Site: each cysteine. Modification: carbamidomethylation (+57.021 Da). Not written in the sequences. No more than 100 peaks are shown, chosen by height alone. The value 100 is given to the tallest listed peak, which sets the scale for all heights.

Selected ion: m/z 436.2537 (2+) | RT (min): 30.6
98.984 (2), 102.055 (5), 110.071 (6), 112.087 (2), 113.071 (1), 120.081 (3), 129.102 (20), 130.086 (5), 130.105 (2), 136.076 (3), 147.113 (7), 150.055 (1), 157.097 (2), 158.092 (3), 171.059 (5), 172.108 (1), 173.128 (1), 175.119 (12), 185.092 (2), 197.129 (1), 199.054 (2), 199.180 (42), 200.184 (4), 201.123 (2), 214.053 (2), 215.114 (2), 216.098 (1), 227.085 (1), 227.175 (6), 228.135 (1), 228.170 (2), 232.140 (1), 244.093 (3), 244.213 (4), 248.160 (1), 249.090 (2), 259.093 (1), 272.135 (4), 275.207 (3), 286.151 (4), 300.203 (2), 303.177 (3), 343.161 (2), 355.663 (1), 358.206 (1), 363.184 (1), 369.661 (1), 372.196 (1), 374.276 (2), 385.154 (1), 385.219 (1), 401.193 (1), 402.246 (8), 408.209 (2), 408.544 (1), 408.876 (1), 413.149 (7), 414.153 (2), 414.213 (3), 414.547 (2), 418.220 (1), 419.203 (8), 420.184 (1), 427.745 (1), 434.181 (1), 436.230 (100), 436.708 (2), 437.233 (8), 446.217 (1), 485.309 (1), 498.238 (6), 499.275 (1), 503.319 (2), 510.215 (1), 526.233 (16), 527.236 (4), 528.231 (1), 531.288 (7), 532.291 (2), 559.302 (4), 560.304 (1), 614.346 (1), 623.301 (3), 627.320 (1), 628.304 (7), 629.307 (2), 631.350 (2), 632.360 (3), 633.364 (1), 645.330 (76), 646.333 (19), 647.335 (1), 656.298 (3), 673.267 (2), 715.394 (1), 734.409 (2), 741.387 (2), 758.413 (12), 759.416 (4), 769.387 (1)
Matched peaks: 175.119 = y1, 303.177 = y2, 402.246 = y3, 531.288 = y4, 645.330 = y5, 758.413 = y6, 227.175 = b2, 158.092 = y1-NH3, 286.151 = y2-NH3, 385.219 = y3-NH3, 627.320 = y5-H2O, 628.304 = y5-NH3, 741.387 = y6-NH3, 199.180 = a2, 216.098 = internal NE-CO, 228.135 = internal IN, 244.093 = internal NE, 343.161 = internal NEV, 102.055 = Imm-E, 112.087 = Imm-R-NH3, 200.184 = a2 iso1, 532.291 = y4 iso1, 629.307 = y5-NH3 iso1, 646.333 = y5 iso1, 647.335 = y5 iso2, 759.416 = y6 iso1
Proposed sequence: LINEVQR
Certainty: 99%
Chemical formula: C37H66N12O12; Theoretical neutral mass: 870.4923 Da; Error: +0.6 ppm; Backbone bonds with an ion: 6 of 6; Protein: 19S cap proteasome S2 subunit (EHI_198010, C4MB71); Residues: 614-620; Species: Entamoeba histolytica

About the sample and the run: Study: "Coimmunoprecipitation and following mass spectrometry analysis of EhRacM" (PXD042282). The sample analysed here came from Entamoeba histolytica HM-1:IMSS. Sample conditions: strain: HM-1:IMSS; material: trophozoites; genotype: empty vector (pEhEx-HA mock); treatment: DSP crosslinking; medium: BIS medium; extract: anti-HA co-immunoprecipitation eluate. The protein sample was treated with trypsin for digestion. The data come from Orbitrap Fusion Lumos.